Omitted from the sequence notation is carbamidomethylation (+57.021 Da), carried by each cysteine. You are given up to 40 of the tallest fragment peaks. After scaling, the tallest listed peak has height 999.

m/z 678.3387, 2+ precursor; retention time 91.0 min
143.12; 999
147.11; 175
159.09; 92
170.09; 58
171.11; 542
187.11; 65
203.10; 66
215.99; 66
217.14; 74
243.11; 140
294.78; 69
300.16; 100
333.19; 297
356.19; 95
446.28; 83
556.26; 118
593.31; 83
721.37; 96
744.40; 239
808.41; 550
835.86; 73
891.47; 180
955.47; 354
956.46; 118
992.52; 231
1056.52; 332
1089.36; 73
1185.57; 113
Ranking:
1. GLETFSQM(ox)IWK (0.99)
PTMs: oxidation on M8
Elemental formula: C62H94N14O18S
Share of listed intensity explained: 81%
Protein match: Beta-hexosaminidase (RvY_13942-1, A0A1D1VY49)
Location: 165-175
Taxon: Ramazzottius varieornatus
Neutral mass: 1354.663 Da
Order not shown by the fragments: G1-L2
Assignments:
143.12  a2
147.11  y1
159.09  Imm-W
171.11  b2
300.16  b3
333.19  y2
446.28  y3
593.31  y4
721.37  y5
744.40  y6-CH4SO
808.41  y6
891.47  y7-CH4SO
955.47  y7
992.52  y8-CH4SO
1056.52  y8
1185.57  y9

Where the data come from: The study covers Ramazzottius varieornatus and Hypsibius exemplaris. Two tardigrade species with different desiccation tolerance were compared by proteomics of their isolated storage cells, aiming to identify protein differences that could explain the tolerance disparity. Storage cells were isolated from starved adult animals of each species. Recorded for this sample: material: storage cells; treatment: starved 48 h. enzyme=trypsin. Instrument: Orbitrap Exploris 480; fragmentation: HCD.